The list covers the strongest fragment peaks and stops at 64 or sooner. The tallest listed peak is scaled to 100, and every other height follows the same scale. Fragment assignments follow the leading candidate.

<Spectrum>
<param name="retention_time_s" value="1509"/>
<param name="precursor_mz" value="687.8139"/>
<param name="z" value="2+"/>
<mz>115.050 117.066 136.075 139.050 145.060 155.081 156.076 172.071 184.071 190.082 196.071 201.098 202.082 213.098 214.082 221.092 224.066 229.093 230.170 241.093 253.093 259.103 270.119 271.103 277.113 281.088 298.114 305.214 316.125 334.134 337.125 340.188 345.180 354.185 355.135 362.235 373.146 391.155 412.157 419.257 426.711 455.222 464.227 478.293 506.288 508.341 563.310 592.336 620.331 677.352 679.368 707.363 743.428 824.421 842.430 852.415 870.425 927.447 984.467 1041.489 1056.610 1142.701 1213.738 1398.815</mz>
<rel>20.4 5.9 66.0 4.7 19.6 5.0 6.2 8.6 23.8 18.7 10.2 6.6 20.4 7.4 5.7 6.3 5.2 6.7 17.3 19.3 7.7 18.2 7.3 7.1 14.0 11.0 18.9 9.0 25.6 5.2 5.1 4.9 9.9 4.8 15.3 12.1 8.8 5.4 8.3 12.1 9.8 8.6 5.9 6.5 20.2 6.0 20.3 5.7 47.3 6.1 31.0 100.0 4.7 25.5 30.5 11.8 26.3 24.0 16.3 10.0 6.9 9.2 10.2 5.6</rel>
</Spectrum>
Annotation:
y3 +GGG 190.082
y4 +S 277.113
y5 +G 334.134
y6 +G 391.155
b1 +(tmtpro)-G 362.235
b2 +G 419.257
b3 +S 506.288
b4 +G 563.310
b5 +G 620.331
b6 +S 707.363
b7 +Y 870.425
b8 +G 927.447
b9 +G 984.467
b10 +G 1041.489
y2-H2O 115.050
y3-H2O 172.071
y4-H2O 259.103
y5-H2O 316.125
y6-H2O 373.146
b7-H2O 852.415
a3 478.293
a5 592.336
a6 679.368
a7 842.430
int. GS-CO 117.066
int. GS 145.060
int. GSG-H2O 184.071
int. GSG 202.082
int. YG 221.092
int. GGGG 229.093
Imm-Y 136.075
tag ion 305.214
Proposed sequence: (tmtpro)-GGSGGSYGGGGSGGG (99%)
Modifications: a TMTpro tag on the N-terminus; Elemental formula: C48[13C]7H84N16[15N]2O23; Share of listed intensity explained: 70%; Bond coverage: 12 of 14; Organism: Homo sapiens; Measured neutral mass: 1373.613 Da; Order not shown by the fragments: none

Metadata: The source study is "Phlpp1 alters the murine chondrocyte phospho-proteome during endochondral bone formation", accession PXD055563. The sample originates from Mus musculus. Sample conditions: material: chondrocytes; extract: total protein (unenriched); fraction: 03. The protease here was trypsin. The instrument in this experiment was Orbitrap Fusion Lumos.